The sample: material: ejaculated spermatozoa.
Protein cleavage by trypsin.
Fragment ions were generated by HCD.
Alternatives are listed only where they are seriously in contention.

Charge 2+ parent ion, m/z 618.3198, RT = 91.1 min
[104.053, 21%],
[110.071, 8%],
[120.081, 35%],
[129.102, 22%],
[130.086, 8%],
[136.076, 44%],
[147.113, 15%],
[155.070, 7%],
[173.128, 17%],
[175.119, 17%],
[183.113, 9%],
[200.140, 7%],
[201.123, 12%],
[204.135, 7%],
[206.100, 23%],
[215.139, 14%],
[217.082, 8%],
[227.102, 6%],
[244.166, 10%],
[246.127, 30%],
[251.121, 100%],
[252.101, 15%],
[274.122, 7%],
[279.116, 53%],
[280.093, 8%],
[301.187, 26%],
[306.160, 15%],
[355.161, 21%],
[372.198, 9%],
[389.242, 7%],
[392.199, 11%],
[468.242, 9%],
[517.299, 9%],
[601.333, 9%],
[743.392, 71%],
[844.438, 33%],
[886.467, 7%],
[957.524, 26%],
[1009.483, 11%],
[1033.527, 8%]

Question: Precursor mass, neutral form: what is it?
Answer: 1234.625 Da, from (m/z − 1.00728) × 2.

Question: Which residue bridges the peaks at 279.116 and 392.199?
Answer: They sit 113.083 apart, and that matches leucine or isoleucine (L/I) (residue mass 113.084).

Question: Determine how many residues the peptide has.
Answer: A total of 10 residues.

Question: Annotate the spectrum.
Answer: 147.11 y1, 389.24 y3, 517.30 y4, 743.39 y6, 372.20 y6++, 844.44 y7, 957.52 y8, 279.12 b2, 392.20 b3, 129.10 y1-H2O, 130.09 y1-NH3, 251.12 a2, 215.14 internal-LT, 227.10 internal-PE, 355.16 internal-PEQ, 468.24 internal-PEQI, 104.05 immonium M, 120.08 immonium F

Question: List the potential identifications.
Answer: MFLTPEQIEK [99%]